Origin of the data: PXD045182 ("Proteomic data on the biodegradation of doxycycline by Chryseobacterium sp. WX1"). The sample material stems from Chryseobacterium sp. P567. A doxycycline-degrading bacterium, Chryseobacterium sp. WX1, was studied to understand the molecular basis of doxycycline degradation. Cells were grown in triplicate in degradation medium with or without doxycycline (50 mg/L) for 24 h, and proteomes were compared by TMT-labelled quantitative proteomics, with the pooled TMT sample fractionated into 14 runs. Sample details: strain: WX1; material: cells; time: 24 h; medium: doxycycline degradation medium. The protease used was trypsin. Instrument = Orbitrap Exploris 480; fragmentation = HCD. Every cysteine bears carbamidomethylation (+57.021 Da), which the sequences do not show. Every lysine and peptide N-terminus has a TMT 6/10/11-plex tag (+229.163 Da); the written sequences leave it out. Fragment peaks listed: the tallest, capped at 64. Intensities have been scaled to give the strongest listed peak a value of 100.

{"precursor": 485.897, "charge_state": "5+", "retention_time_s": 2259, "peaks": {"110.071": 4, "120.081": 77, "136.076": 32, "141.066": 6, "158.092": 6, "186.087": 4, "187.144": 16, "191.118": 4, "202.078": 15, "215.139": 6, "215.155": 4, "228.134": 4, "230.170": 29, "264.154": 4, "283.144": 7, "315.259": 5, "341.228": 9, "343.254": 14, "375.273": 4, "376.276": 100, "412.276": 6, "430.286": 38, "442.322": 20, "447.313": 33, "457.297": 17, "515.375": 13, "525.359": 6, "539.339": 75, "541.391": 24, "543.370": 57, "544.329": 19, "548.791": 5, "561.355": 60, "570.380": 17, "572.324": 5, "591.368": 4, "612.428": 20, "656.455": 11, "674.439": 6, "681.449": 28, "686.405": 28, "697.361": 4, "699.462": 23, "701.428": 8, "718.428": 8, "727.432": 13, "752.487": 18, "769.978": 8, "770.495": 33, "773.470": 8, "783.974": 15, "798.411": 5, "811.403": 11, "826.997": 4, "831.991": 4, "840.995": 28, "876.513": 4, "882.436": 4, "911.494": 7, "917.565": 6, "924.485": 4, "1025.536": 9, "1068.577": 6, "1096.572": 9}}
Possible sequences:
* LSIITINRPESLNALNAK 50%
* ISIITINRPESLNALNAK 50%
These differ only by I and L, which have the same mass.
Neutral mass: 2424.449 Da
Peak annotations (top candidate): y(1) 376.276, y(3) 561.355, b(3) 543.370, b(2) 430.286, y(2) 447.313, intact tag 230.170, b(13)^2+ 840.995, y(3)-NH3 544.329, internal IT-CO 187.144, b(12)^2+ 783.974, b(1) 343.254, a(3) 515.375, b(11)^2+ 727.432, b(4) 656.455, b(11)-H2O^2+ 718.428, internal NA-CO 158.092, internal IT 215.139, y(4) 674.439, b(2)-H2O 412.276, b(3)-H2O 525.359, a(1) 315.259, internal NA 186.087, b(13)-H2O^2+ 831.991, internal IN 228.134, b(14)^2+ 876.513